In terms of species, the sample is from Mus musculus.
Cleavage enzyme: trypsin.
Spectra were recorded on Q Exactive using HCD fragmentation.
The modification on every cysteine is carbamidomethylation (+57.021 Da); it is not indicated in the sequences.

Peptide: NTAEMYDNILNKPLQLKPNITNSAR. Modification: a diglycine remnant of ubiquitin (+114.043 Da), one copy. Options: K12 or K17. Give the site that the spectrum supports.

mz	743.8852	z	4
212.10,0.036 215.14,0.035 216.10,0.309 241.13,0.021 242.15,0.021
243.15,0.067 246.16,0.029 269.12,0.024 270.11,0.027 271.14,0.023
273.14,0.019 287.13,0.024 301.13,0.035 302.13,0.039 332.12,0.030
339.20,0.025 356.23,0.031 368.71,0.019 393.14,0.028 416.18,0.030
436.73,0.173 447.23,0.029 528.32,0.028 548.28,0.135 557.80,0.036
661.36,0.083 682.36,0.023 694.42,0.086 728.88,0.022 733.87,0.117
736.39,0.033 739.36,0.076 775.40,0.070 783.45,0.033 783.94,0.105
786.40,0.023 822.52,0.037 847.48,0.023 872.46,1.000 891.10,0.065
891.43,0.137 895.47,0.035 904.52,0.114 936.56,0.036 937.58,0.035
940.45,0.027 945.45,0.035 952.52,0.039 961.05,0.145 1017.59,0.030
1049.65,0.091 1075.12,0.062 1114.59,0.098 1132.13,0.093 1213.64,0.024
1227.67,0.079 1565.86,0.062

When tested against y9 at 1114.59, y10 at 1227.67 and y13 at 1565.86, the placement at K17 holds and the placement at K12 does not. It sits on K17: NTAEMYDNILNKPLQLK[GG]PNITNSAR.

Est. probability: 0.99
Explained peaks: 212.10 = internal PN, 215.14 = internal IT, 216.10 = b2, 242.15 = internal LQ, 243.15 = internal NK, 246.16 = y2, 269.12 = b3-H2O, 270.11 = b3-NH3, 287.13 = b3, 302.13 = internal TAE, 332.12 = internal AEM, 339.20 = internal PLQ, 356.23 = internal LK[GG], 393.14 = internal YDN, 416.18 = b4, 436.73 = y8(2+), 447.23 = y4, 548.28 = y5, 557.80 = y9(2+), 661.36 = y6, 694.42 = internal PLQLK[GG], 775.40 = y7, 783.45 = y13(2+), 847.48 = y14(2+), 872.46 = y8, 904.52 = y15(2+), 952.52 = y16-NH3(2+), 961.05 = y16(2+), 1017.59 = y17(2+), 1114.59 = y9, 1132.13 = y19(2+), 1213.64 = y20(2+), 1227.67 = y10, 1565.86 = y13